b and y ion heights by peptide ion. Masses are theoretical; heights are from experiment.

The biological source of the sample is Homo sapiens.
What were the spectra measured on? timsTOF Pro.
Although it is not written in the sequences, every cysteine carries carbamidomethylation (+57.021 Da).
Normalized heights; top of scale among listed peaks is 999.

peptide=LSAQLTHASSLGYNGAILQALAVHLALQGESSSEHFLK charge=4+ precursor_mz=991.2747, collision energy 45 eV
380.703=630 <y6++>
400.219=384 <b4>
407.265=80 <y3>
455.243=268 <b9++>
467.735=362 <y8++>
513.303=376 <b5>
544.324=188 <y4>
583.812=348 <b12++>
624.796=492 <y11++>
665.344=333 <b13++>
673.367=485 <y5>
716.857=290 <y13++>
722.365=369 <b14++>
750.876=427 <b15++>
751.410=72 <b7>
760.399=261 <y6>
773.399=152 <y14++>
786.394=999 <b16++>
822.447=405 <b8>
841.928=767 <y15++>
842.936=500 <b17++>
847.431=398 <y7>
891.463=253 <y16++>
909.479=159 <b9>
926.981=159 <y17++>
934.463=413 <y8>
963.508=297 <b19++>
983.523=420 <y18++>
996.511=391 <b10>
999.026=80 <b20++>
1019.042=630 <y19++>
1063.505=282 <y9>
1083.071=579 <y20++>
1109.595=355 <b11>
1120.527=80 <y10>
1139.613=442 <y21++>
1140.621=348 <b23++>
1166.616=159 <b12>
1196.155=369 <y22++>
1231.674=290 <y23++>
1248.585=326 <y11>
1260.184=181 <y24++>
1361.670=348 <y12>
1432.707=159 <y13>
1571.781=253 <b16>

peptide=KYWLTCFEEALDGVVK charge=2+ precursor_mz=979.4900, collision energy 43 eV
345.250=480 <y3>
402.271=999 <y4>
478.245=461 <b3>
517.298=115 <y5>
591.329=605 <b4>
630.382=106 <y6>
692.377=240 <b5>
701.419=653 <y7>
830.462=317 <y8>
852.407=384 <b6>
959.504=202 <y9>
1106.573=471 <y10>
1128.518=106 <b8>
1266.604=192 <y11>
1367.651=221 <y12>
1441.682=432 <b11>
1556.709=375 <b12>
1666.815=403 <y14>

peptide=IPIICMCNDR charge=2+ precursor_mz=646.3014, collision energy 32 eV
211.144=999 <b2>
324.228=289 <b3>
437.312=482 <b4>
564.219=219 <y4>
597.343=368 <b5>
695.260=228 <y5>
728.383=210 <b6>
855.291=596 <y6>
968.375=324 <y7>
1002.457=219 <b8>
1081.459=421 <y8>
1117.484=114 <b9>

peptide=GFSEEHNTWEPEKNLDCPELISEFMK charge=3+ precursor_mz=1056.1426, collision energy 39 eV
425.222=363 <y3>
547.284=636 <y9++>
554.264=532 <y4>
609.247=558 <b10++>
641.296=376 <y5>
687.273=454 <b6>
741.354=130 <y12++>
786.342=999 <b13++>
798.376=156 <y13++>
801.316=558 <b7>
843.363=571 <b14++>
867.464=130 <y7>
899.905=415 <b15++>
902.364=571 <b8>
957.419=532 <b16++>
975.471=649 <y16++>
996.507=791 <y8>
1037.434=298 <b17++>
1088.443=130 <b9>
1093.560=493 <y9>
1133.032=934 <y18++>
1183.556=558 <y19++>
1217.486=610 <b10>
1253.590=130 <y10>
1368.617=298 <y11>
1481.701=506 <y12>
1571.676=688 <b13>

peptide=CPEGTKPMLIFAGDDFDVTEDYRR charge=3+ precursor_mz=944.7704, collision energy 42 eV
247.645=267 <y3++>
258.091=514 <b2>
387.133=356 <b3>
469.738=495 <y7++>
494.283=336 <y3>
545.202=257 <b5>
600.786=653 <y9++>
658.299=277 <y10++>
673.297=386 <b6>
701.846=386 <b13++>
759.360=574 <b14++>
770.350=218 <b7>
1014.475=346 <b9>
1080.507=643 <y18++>
1200.564=247 <y9>
1223.589=307 <y21++>
1288.110=999 <y22++>
1517.713=435 <b14>

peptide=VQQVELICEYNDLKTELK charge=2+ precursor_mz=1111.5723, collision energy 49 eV
228.134=999 <b2>
260.197=724 <y2>
356.193=582 <b3>
389.239=560 <y3>
455.261=428 <b4>
490.287=801 <y4>
584.304=549 <b5>
618.382=450 <y5>
697.388=812 <b6>
731.466=659 <y6>
810.472=428 <b7>
846.493=768 <y7>
970.503=758 <b8>
1123.599=296 <y9>
1252.642=571 <y10>
1412.673=110 <y11>
1525.757=110 <y12>

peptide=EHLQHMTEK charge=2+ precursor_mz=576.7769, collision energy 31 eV
267.109=192 <b2>
276.155=184 <y2>
377.203=679 <y3>
380.193=863 <b3>
508.244=663 <y4>
508.251=120 <b4>
645.302=639 <y5>
645.310=999 <b5>
773.361=344 <y6>
776.351=431 <b6>
877.398=280 <b7>
886.445=496 <y7>

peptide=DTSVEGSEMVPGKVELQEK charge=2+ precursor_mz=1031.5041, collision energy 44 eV
276.155=593 <y2>
304.114=176 <b3>
403.182=160 <b4>
404.214=272 <y3>
517.298=134 <y4>
532.225=369 <b5>
589.246=294 <b6>
646.341=337 <y5>
676.278=518 <b7>
745.409=166 <y6>
805.321=240 <b8>
873.504=198 <y7>
930.525=289 <y8>
936.362=150 <b9>
1027.578=999 <y9>
1035.430=320 <b10>
1126.647=198 <y10>
1257.687=171 <y11>
1473.762=118 <y13>
1530.783=171 <y14>
1658.794=214 <b16>
1659.826=144 <y15>